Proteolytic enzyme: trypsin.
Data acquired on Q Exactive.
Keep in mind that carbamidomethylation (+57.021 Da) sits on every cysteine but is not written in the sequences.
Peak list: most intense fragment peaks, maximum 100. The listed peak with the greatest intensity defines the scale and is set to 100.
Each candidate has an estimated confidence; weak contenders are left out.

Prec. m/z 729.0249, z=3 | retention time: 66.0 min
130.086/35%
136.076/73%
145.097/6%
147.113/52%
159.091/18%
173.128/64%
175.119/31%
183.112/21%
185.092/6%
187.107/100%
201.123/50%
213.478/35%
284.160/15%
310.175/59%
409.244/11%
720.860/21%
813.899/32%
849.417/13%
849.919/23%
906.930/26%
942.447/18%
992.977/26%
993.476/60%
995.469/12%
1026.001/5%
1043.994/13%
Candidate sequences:
1) VTTAN[Deamidated]AWFAARPSGTEDVYK - 0.98
Precursor error: +1.9 ppm | Backbone bonds with an ion: 10 of 19 | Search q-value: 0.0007 | Precursor neutral mass: 2184.053 Da
Fragment matches: 136.076 immonium Y, 173.128 a2, 993.476 y18²⁺ 13C, 310.175 y2, 147.113 y1, 201.123 b2, 130.086 y1-NH3, 813.899 y14²⁺, 906.930 y16²⁺, 992.977 y18²⁺, 849.919 y15²⁺ 13C, 720.860 y13²⁺, 183.112 b2-H2O, 942.447 y17²⁺, 159.091 immonium W, 284.160 b3-H2O, 849.417 y15²⁺, 995.469 y9, 409.244 y3, 185.092 int(PS)